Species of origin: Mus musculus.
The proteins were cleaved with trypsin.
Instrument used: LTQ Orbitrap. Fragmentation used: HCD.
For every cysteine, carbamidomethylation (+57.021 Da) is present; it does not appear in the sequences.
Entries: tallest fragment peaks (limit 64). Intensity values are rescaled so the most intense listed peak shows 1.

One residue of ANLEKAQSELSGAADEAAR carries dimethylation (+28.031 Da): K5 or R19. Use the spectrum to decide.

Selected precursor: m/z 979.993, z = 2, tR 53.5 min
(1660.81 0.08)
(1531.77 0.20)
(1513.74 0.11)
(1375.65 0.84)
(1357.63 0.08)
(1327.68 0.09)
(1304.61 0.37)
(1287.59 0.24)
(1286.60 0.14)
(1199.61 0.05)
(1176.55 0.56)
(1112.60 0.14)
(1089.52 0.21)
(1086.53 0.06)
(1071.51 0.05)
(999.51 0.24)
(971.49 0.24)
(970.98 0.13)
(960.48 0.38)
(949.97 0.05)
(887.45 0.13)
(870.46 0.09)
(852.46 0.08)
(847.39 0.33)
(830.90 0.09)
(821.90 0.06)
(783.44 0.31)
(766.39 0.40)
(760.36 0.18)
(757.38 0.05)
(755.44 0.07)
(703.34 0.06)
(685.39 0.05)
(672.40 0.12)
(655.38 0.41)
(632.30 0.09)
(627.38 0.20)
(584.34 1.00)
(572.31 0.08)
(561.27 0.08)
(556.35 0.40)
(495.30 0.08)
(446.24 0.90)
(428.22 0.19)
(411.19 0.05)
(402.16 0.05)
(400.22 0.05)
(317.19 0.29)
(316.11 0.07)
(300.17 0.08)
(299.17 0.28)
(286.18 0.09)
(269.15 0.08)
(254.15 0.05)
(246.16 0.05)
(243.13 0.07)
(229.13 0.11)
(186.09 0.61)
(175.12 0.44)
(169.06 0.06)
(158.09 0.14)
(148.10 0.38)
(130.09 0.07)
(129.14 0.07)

Site = K5; peptide = ANLEK(+28.03)AQSELSGAADEAAR. The ion evidence from y4 at 446.24, b5 at 584.34 and y14 at 1375.65 matches a modified K5 and not a modification on R19.

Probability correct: 0.90
Fragment ions:
b5: 584.34
y4: 446.24
y14: 1375.65
b2: 186.09
y12: 1176.55
y1: 175.12
b6: 655.38
y15^2+: 766.39
a5: 556.35
y10: 960.48
y13: 1304.61
y9: 847.39
b7: 783.44
y3: 317.19
b3: 299.17
b9: 999.51
y13-17: 1287.59
y11: 1089.52
a6: 627.38
y15: 1531.77
b4: 428.22
y8: 760.36
b10: 1112.60
a2: 158.09
y13-18: 1286.60
y17^2+: 887.45
precursor-18^2+: 970.98
y2-17: 229.13
b15: 1513.74
y16^2+: 830.90
y6: 632.30
EK(+28.03) internal: 286.18
b13: 1327.68
y16: 1660.81
b8-18: 852.46
y5: 561.27
y14-18: 1357.63
y3-17: 300.17
ADE internal: 316.11
a7: 755.44
LE internal: 243.13
b2-17: 169.06
b16^2+: 821.90
y7: 703.34
y2: 246.16
y11-18: 1071.51
a4: 400.22
b4-17: 411.19
b15^2+: 757.38